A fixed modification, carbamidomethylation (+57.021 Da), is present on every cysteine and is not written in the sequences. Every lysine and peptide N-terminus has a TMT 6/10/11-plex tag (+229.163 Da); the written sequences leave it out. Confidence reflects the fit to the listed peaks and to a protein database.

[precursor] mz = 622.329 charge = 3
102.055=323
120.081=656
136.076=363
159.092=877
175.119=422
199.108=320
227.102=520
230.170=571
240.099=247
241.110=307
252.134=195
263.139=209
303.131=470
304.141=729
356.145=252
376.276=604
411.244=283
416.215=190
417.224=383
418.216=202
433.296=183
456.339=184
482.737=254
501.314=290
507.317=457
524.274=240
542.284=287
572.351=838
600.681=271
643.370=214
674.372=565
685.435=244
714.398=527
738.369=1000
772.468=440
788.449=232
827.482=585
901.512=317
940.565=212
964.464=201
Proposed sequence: M(+15.99)FVDPEESLANVLR (confidence 0.99)
Modified residues: oxidation on M1
Theoretical neutral mass: 1863.9603 Da
Share of listed intensity explained: 41%
Cleavages seen: 8 of 13
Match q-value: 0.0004
Order not shown by the fragments: M1-F2, V3-D4, P5-E6, N11-L13
Interpreted peaks: 102.06 Imm-E, 120.08 Imm-F, 175.12 y1, 230.17 whole tag, 356.15 int. PEE, 501.31 y4, 524.27 b2, 572.35 y5, 674.37 b4-CH4SO, 685.44 y6, 738.37 b4, 772.47 y7, 901.51 y8, 964.46 b6

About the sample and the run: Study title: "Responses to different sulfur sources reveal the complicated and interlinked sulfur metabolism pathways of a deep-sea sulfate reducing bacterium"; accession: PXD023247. The sample was taken from Oceanidesulfovibrio marinus. enzyme=trypsin. Fragmentation by HCD; spectra measured on Q Exactive Plus.